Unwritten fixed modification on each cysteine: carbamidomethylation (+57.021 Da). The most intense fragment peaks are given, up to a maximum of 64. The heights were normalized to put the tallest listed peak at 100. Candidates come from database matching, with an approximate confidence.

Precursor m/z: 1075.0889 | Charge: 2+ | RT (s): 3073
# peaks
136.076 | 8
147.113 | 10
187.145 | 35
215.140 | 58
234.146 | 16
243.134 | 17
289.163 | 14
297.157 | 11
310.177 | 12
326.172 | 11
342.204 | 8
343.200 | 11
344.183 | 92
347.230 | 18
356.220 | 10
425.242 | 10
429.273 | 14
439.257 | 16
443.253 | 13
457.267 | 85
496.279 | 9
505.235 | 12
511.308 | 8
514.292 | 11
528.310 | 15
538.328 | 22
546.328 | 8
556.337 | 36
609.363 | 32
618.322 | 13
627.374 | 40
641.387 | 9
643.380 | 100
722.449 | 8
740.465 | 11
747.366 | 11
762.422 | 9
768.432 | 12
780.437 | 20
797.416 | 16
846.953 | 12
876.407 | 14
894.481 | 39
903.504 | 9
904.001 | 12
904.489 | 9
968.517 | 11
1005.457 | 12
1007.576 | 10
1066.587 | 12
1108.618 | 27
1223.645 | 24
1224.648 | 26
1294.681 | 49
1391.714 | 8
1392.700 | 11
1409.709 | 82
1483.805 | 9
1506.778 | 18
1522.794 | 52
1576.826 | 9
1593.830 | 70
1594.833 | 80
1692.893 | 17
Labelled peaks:
643.380	y_6
344.183	b_3
457.267	b_4
1409.709	y_13
1594.833	y_15+i
1593.830	y_15
215.140	b_2
1522.794	y_14
1294.681	y_12
627.374	b_6
894.481	y_8
556.337	b_5
187.145	a_2
609.363	b_6-H2O
1108.618	y_10
1224.648	y_11+i
1223.645	y_11
538.328	b_5-H2O
780.437	y_7
1506.778	b_14
347.230	y_3
1692.893	y_16
243.134	int. LQ[Deamidated]
439.257	b_4-H2O
797.416	y_15²⁺
234.146	y_2
528.310	y_5-H2O
429.273	a_4
904.001	y_17²⁺+i
846.953	y_16²⁺
740.465	b_7
326.172	b_3-H2O
297.157	int. PAQ
147.113	y_1
356.220	int. LQ[Deamidated]L
1007.576	y_9
903.504	y_17²⁺
762.422	y_7-H2O
342.204	int. Q[Deamidated]LV
722.449	b_7-H2O
546.328	y_5
Top hit: TLQ[Deamidated]LVALDADTINHPAQLSK
Estimated confidence: 99%
Runners-up: none
Precursor mass error: +9.6 ppm; Explained intensity: 83%; Cleavages seen: 17 of 19; Neutral mass: 2148.163 Da

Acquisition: The sample derives from Homo sapiens. Enzymatic digestion was performed using trypsin. Dissociation method: HCD.